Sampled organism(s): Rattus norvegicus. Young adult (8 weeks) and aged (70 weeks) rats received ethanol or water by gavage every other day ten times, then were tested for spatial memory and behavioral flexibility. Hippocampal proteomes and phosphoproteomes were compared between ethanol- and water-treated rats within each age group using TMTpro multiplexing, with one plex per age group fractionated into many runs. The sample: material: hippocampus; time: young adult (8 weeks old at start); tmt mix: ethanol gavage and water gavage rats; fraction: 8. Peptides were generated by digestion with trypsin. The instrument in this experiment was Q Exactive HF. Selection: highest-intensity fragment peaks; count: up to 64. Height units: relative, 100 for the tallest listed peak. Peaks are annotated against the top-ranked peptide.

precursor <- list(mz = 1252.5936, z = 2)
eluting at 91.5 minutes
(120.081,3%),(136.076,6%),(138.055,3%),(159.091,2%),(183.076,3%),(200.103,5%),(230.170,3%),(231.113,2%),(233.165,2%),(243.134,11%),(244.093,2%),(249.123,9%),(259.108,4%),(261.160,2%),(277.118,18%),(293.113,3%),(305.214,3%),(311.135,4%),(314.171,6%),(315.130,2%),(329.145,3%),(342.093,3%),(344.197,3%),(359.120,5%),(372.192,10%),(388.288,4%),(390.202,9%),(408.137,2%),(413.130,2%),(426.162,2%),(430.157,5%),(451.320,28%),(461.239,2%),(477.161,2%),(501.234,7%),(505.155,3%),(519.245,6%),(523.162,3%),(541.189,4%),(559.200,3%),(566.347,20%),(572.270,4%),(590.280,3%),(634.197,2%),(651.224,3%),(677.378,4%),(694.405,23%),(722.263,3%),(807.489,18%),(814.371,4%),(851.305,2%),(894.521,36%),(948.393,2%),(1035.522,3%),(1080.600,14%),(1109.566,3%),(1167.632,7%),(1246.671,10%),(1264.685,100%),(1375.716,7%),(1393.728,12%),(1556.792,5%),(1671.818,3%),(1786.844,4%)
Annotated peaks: imm(F) 120.081 | imm(Y) 136.076 | imm(W) 159.091 | internal AQ 200.103 | internal FL-CO 233.165 | internal LE 243.134 | internal QD 244.093 | a2 249.123 | b2-H2O 259.108 | internal FL 261.160 | b2 277.118 | internal YE 293.113 | tag ion 305.214 | internal EAQ-H2O 311.135 | internal LEA 314.171 | internal AQD 315.130 | internal EAQ 329.145 | internal QDD 359.120 | b3-H2O 372.192 | b3 390.202 | internal DYE 408.137 | internal AQDD 430.157 | y1 451.320 | internal FLEA 461.239 | b4-H2O 501.234 | b4 519.245 | y2 566.347 | b5-H2O 572.270 | b5 590.280 | y3-NH3 677.378 | y3 694.405 | y4 807.489 | y5 894.521 | b8 948.393 | y6 1080.600 | y7 1167.632 | y8-H2O 1246.671 | y8 1264.685 | y9-H2O 1375.716 | y9 1393.728 | y10 1556.792 | y11 1671.818 | y12 1786.844
Best candidate: EFLEAQDDYEPSWSLQDK(+304.21)
Confidence: 0.99
Formula: C106[13C]7H163N23[15N]2O39 | Calculated mass: 2503.1716 Da | Bonds covered: 16 of 17 | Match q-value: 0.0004 | Measured neutral mass: 2503.173 Da | Stretches of unproven order: E1-F2